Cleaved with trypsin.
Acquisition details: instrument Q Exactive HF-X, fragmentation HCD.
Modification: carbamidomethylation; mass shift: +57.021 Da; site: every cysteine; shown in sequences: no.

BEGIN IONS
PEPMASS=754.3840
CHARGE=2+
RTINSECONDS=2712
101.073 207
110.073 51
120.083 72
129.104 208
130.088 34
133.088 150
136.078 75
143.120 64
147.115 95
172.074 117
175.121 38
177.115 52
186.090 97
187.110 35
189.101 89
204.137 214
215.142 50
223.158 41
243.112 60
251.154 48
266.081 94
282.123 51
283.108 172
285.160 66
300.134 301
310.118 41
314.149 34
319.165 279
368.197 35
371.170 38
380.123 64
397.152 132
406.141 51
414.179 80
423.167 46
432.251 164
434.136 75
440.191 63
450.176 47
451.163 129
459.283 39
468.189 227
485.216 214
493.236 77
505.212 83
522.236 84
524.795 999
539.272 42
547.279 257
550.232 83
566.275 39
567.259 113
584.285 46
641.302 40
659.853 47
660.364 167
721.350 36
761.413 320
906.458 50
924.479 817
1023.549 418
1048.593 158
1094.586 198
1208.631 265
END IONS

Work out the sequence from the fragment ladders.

A precursor at m/z 754.3840 with charge 2+ means a neutral mass of 1506.753 Da.

The y ions, taken from the C-terminus, build up from water plus a proton (19.018):
y1 147.115: +128.097 = K
y2 204.137: +57.022 = G
y3 319.165: +115.028 = D
y4 432.251: +113.086 = L/I
y5 547.279: +115.028 = D
y6 660.364: +113.085 = L/I
y7 761.413: +101.049 = T
y8 924.479: +163.066 = Y
y9 1023.549: +99.070 = V
y10 1094.586: +71.037 = A
y11 1208.631: +114.045 = N
The whole peptide (MH+) lies 299.13 above the last y ion, matching a gap (residues unknown)

b series | from N-terminus | start H+ (1.007):
b2 172.074: +171.067 = a gap that fits G + N (order open)
b3 300.134: +128.060 = Q
b4 414.179: +114.045 = N
b5 485.216: +71.037 = A
b6 584.285: +99.069 = V

What the steps support is (171.067 Da)QNAVYTLDLDGK; they leave the rest open. L = Leu or Ile.

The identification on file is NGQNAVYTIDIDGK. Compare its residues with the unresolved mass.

NG weighs 171.064, for the gap of 171.067.
Calculated mass 1506.731 Da; observed 1506.753 Da.

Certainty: 0.99
Fragment ions: 147.115 y1 +K, 204.137 y2 +G, 319.165 y3 +D, 432.251 y4 +I, 547.279 y5 +D, 660.364 y6 +I, 761.413 y7 +T, 924.479 y8 +Y, 1023.549 y9 +V, 1094.586 y10 +A, 1208.631 y11 +N, 172.074 b2 +NG, 300.134 b3 +Q, 414.179 b4 +N, 485.216 b5 +A, 584.285 b6 +V, 129.104 y1-H2O, 130.088 y1-NH3, 187.110 y2-NH3, 282.123 b3-H2O, 283.108 b3-NH3, 397.152 b4-NH3, 468.189 b5-NH3, 566.275 b6-H2O, 567.259 b6-NH3, 186.090 internal-GQ, 215.142 internal-TI, 243.112 internal-QN, 285.160 internal-NAV, 314.149 internal-QNA, 371.170 internal-GQNA, 493.236 internal-YTID, 101.073 immonium Q, 136.078 immonium Y